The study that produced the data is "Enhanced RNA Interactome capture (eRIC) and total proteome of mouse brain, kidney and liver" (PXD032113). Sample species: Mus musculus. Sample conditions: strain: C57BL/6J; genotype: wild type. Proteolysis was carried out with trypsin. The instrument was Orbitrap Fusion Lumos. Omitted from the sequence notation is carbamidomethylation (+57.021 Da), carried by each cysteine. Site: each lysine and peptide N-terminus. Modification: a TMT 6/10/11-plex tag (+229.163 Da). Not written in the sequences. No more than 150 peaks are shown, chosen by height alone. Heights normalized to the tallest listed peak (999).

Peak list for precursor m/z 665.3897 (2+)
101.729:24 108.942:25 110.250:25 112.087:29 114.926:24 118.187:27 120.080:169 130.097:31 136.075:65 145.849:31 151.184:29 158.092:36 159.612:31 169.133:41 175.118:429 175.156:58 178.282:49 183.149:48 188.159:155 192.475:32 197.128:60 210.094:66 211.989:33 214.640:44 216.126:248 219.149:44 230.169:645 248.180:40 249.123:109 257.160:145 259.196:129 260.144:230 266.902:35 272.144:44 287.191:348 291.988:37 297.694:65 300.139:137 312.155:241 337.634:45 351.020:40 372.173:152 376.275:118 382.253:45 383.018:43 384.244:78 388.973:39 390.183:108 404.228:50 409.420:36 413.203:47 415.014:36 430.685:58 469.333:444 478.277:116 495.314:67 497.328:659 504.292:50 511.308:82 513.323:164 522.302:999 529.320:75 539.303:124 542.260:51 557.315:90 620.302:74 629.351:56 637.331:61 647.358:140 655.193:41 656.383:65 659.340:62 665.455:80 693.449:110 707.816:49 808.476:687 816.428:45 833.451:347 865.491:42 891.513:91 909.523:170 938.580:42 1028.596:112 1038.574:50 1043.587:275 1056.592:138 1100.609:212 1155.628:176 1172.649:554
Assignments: immonium R-NH3 = 112.09; immonium F = 120.08; y1-NH3 = 158.09; int. PV-CO = 169.13; y1 = 175.12; int. PV = 197.13; whole tag = 230.17; int. TF = 249.12; y2-NH3 = 257.16; a1 = 259.20; b1 = 287.19; int. PVD = 312.16; b2 = 384.24; y3-NH3 = 404.23; int. PVDT = 413.20; a3 = 469.33; b3 = 497.33; y4-H2O = 504.29; y4 = 522.30; y5-NH3 = 620.30; y5 = 637.33; precursor-H2O++ = 656.38; int. PVDTFV = 659.34; a5 = 665.46; b5 = 693.45; b6 = 808.48; y7-NH3 = 816.43; y7 = 833.45; b7-H2O = 891.51; b7 = 909.52; a8 = 1028.60; b8-H2O = 1038.57; y9 = 1043.59; b8 = 1056.59
Candidate: GPLPVDTFVR
ID confidence: 99%
Modified residues: only the fixed ones
Molecular formula: C59[13C]4H101N14[15N]O16
Calculated monoisotopic mass: 1328.7655 Da
Error: -0.5 ppm
Protein match: Extracellular calcium-sensing receptor (Casr, Q9QY96)
Residues: 366-375
Protein's organism: Mus musculus